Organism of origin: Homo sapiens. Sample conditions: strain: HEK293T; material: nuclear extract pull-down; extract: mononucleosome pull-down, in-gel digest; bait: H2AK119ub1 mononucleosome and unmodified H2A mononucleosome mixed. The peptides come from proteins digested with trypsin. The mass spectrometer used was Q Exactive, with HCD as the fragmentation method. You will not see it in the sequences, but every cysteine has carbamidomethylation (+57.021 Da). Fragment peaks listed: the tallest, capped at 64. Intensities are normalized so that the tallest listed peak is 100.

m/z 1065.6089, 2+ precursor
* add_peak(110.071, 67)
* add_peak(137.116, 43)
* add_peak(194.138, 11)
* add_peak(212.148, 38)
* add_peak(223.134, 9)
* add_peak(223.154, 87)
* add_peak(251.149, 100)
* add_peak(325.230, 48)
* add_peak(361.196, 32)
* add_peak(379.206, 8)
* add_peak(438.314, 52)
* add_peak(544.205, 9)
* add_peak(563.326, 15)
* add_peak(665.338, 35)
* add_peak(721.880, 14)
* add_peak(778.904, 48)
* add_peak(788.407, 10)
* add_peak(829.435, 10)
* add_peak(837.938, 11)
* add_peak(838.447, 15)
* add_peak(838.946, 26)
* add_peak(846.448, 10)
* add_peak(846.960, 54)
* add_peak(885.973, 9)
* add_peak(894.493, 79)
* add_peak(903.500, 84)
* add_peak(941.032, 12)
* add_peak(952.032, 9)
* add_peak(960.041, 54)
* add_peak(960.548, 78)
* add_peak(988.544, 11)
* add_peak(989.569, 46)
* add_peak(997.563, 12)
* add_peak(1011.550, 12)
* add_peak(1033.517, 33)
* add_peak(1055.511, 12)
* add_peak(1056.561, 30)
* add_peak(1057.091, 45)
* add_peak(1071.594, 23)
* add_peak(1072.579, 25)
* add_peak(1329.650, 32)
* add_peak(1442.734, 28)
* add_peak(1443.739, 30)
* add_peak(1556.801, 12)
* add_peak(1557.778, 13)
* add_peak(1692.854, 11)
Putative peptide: HLQLAIR[Label:13C(6)15N(4)]NDEELNK[Label:13C(6)15N(2)]LLGK[Label:13C(6)15N(2)]
Reliability: good, 90%
Other candidates: none
Modifications: a heavy SILAC label on R7, a heavy SILAC label on K14 and a heavy SILAC label on K18
Elemental formula: C74[13C]18H158N20[15N]8O28
Calculated mass: 2129.2167 Da
Share of listed intensity explained: 74%
Bonds covered: 11 of 17
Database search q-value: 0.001
Measured neutral mass: 2129.203 Da
Stretches of unproven order: H1-L2, L4-A5, I6-D9
Peak identities: 212.148 y(2) +GK[Label:13C(6)15N(2)], 325.230 y(3) +L, 438.314 y(4) +L, 251.149 b(2) +HL, 379.206 b(3) +Q, 563.326 b(5) +LA, 1071.594 b(9), 665.338 b(11)++ +EE, 721.880 b(12)++ +L, 1556.801 b(13) +N, 778.904 b(13)++, 846.960 b(14)++ +K[Label:13C(6)15N(2)], 903.500 b(15)++ +L, 960.041 b(16)++ +L, 988.544 b(17)++ +G, 137.116 y(1)-H2O, 194.138 y(2)-H2O, 361.196 b(3)-H2O, 838.447 b(14)-NH3++, 894.493 b(15)-H2O++, 223.154 a(2), 1057.091 precursor-NH3++, 110.071 H immonium, 838.946 b(14)-NH3++ 13C, 960.548 b(16)++ 13C